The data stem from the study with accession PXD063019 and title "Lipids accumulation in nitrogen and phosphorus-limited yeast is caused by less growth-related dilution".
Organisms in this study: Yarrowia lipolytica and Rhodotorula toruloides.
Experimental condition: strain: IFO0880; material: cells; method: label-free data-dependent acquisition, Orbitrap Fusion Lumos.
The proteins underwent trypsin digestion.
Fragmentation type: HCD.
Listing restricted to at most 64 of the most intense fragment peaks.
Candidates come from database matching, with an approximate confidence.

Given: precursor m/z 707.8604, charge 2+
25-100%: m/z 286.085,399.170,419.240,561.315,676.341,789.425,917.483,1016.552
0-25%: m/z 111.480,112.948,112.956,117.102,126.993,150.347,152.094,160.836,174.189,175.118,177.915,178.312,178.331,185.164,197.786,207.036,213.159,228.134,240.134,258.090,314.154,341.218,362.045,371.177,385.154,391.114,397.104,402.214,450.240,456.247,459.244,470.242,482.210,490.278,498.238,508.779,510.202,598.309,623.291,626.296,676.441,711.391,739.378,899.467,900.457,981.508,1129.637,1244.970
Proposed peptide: GC[+125.0477]IVQIDAAPFR
How sure: confident
Modifications: N-ethylmaleimide on C2
Theoretical neutral mass: 1413.7075 Da
Intensity explained: 92%
Cleavages seen: 9 of 11
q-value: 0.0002
Ions assigned: 917.483 is y8 | 286.085 is b2 | 676.341 is y6 | 789.425 is y7 | 1016.552 is y9 | 399.170 is b3 | 419.240 is y3 | 561.315 is y5 | 490.278 is y4 | 258.090 is a2 | 498.238 is b4 | 240.134 is int(AAP) | 1129.637 is y10 | 900.457 is y8-NH3 | 228.134 is int(VQ) | 450.240 is y8-H2O²⁺ | 739.378 is b6 | 899.467 is y8-H2O | 626.296 is b5 | 402.214 is y3-NH3 | 341.218 is int(IVQ) | 459.244 is y8²⁺ | 185.164 is int(IV-CO) | 470.242 is a4 | 508.779 is y9²⁺ | 213.159 is int(IV) | 711.391 is a6 | 456.247 is int(VQID) | 175.118 is y1 | 371.177 is a3